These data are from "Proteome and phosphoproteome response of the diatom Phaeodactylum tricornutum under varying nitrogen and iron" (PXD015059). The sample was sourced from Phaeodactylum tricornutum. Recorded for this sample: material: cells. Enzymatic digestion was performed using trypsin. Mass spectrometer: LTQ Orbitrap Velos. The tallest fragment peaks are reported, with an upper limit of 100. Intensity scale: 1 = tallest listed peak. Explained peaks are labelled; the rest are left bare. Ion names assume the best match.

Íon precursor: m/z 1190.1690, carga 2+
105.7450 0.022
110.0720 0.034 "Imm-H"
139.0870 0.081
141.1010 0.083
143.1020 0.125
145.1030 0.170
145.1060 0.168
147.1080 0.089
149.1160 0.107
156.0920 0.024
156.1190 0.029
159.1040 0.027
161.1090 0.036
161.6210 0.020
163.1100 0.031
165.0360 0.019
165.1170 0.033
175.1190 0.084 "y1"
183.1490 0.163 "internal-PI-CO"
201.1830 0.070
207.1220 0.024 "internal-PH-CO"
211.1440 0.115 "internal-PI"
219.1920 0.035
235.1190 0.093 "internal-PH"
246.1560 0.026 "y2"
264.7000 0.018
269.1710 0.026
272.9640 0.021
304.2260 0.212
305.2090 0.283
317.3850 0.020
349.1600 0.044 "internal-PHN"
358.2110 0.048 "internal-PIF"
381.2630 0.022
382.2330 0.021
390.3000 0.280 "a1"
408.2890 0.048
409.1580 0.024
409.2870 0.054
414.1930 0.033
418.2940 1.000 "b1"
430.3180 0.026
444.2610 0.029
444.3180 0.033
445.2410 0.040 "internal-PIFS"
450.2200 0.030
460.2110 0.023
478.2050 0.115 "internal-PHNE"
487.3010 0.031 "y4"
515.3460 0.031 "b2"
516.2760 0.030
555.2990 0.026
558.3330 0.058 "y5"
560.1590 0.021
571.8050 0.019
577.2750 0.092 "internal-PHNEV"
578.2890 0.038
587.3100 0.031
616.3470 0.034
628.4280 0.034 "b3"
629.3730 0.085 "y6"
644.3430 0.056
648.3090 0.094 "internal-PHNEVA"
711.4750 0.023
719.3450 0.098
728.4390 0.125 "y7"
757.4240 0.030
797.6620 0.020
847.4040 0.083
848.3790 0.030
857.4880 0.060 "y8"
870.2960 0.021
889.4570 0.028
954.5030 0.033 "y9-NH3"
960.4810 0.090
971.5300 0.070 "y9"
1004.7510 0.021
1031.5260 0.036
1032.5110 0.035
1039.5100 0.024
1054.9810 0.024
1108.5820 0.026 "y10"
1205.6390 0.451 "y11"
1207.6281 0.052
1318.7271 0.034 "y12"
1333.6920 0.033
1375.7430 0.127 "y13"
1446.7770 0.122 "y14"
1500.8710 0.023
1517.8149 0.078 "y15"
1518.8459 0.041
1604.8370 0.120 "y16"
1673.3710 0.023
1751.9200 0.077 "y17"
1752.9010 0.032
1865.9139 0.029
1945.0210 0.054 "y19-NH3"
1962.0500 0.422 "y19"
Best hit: [iTRAQ8plex]-IPIFSAAGLPHNEVAAQIAR
Probability correct: 99%
PTMs: an iTRAQ 8-plex tag on the N-terminus; Elemental formula: C101[13C]7H175N30[15N]O29; Precursor error: -6.0 ppm; Share of listed intensity explained: 58%; Bond coverage: 18 of 19; Protein's organism: Phaeodactylum tricornutum; Stretches of unproven order: Q17-I18